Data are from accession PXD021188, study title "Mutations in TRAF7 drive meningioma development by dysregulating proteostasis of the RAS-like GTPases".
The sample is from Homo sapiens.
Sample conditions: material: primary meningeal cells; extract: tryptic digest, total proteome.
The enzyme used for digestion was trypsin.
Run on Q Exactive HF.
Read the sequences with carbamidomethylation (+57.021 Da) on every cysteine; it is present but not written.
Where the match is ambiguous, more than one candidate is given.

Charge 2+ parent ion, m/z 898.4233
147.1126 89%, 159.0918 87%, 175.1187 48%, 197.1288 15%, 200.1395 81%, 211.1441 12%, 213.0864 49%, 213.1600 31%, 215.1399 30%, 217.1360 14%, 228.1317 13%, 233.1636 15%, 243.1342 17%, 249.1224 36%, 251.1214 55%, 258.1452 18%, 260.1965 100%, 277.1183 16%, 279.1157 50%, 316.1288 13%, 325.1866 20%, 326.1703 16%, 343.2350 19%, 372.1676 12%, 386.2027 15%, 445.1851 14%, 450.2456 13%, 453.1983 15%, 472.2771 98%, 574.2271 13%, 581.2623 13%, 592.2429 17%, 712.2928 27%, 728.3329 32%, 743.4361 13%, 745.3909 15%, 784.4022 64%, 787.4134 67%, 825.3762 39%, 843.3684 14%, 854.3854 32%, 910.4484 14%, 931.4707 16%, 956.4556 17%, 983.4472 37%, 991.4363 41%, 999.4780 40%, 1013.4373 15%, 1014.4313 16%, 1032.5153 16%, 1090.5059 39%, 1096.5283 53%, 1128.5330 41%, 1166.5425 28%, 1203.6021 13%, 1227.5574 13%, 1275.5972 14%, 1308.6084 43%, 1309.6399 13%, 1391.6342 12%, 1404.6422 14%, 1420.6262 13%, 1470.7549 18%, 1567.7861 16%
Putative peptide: MFLENETWELCPVK (confidence 98%)
PTMs: only the fixed ones
Monoisotopic mass: 1794.8321 Da
Share of listed intensity explained: 20%
Bond coverage: 8 of 13
Protein match: Syndetin (VPS50, Q96JG6)
Species: Homo sapiens
Ion assignments:
147.1126 89% y1, 159.0918 87% Imm-W, 175.1187 48% ?, 197.1288 15% ?, 200.1395 81% ?, 211.1441 12% ?, 213.0864 49% ?, 213.1600 31% ?, 215.1399 30% ?, 217.1360 14% ?, 228.1317 13% ?, 233.1636 15% ?, 243.1342 17% ?, 249.1224 36% ?, 251.1214 55% a2, 258.1452 18% ?, 260.1965 100% ?, 277.1183 16% ?, 279.1157 50% b2, 316.1288 13% ?, 325.1866 20% ?, 326.1703 16% ?, 343.2350 19% y3, 372.1676 12% ?, 386.2027 15% ?, 445.1851 14% ?, 450.2456 13% ?, 453.1983 15% ?, 472.2771 98% ?, 574.2271 13% ?, 581.2623 13% ?, 592.2429 17% ?, 712.2928 27% ?, 728.3329 32% ?, 743.4361 13% ?, 745.3909 15% y6, 784.4022 64% ?, 787.4134 67% ?, 825.3762 39% ?, 843.3684 14% ?, 854.3854 32% ?, 910.4484 14% ?, 931.4707 16% y7, 956.4556 17% ?, 983.4472 37% ?, 991.4363 41% ?, 999.4780 40% ?, 1013.4373 15% ?, 1014.4313 16% ?, 1032.5153 16% y8, 1090.5059 39% ?, 1096.5283 53% ?, 1128.5330 41% ?, 1166.5425 28% ?, 1203.6021 13% ?, 1227.5574 13% ?, 1275.5972 14% y10, 1308.6084 43% ?, 1309.6399 13% ?, 1391.6342 12% ?, 1404.6422 14% y11, 1420.6262 13% ?, 1470.7549 18% ?, 1567.7861 16% ?